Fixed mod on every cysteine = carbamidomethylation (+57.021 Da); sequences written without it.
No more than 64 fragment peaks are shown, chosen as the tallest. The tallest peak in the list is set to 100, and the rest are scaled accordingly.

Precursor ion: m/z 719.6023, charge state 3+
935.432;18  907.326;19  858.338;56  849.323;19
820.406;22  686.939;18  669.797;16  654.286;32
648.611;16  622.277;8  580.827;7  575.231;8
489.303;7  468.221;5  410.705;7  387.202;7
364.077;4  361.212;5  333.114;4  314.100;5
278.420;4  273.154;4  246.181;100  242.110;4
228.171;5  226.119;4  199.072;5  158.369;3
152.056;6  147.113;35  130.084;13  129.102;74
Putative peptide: SGKNS[Phospho]QEDS[Phospho]EDSEDKDVK (prob. 85%)
Mods: phosphorylation on S5 and phosphorylation on S9 | Formula: C77H127N23O45P2 | Calculated mass: 2155.7832 Da | Error: +0.9 ppm | Backbone bonds with an ion: 8 of 17 | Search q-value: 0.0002 | Protein: Nuclear ubiquitous casein and cyclin-dependent kinase substrate 1 (NUCKS1, Q9H1E3) | Residues: 50-67 | Species: Homo sapiens | Observed mass: 2155.785 Da
Peak identities: 129.102 y(1)-H2O, 130.084 y(1)-NH3, 147.113 y(1), 228.171 y(2)-H2O, 246.181 y(2), 273.154 b(3), 333.114 b(6)-NH3++, 361.212 y(3), 387.202 b(4), 410.705 y(7)++, 468.221 y(8)++, 489.303 y(4), 686.939 precursor-H3PO4+++, 820.406 y(7), 907.326 b(16)-H3PO4++, 935.432 y(8)

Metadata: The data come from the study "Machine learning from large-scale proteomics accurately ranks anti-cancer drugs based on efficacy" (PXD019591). Origin (species): Homo sapiens. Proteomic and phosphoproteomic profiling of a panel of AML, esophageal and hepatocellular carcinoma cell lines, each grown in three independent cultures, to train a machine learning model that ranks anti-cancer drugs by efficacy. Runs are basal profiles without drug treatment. Experimental condition: material: cancer cell line. Protein cleavage by trypsin. Data acquired on Q Exactive Plus.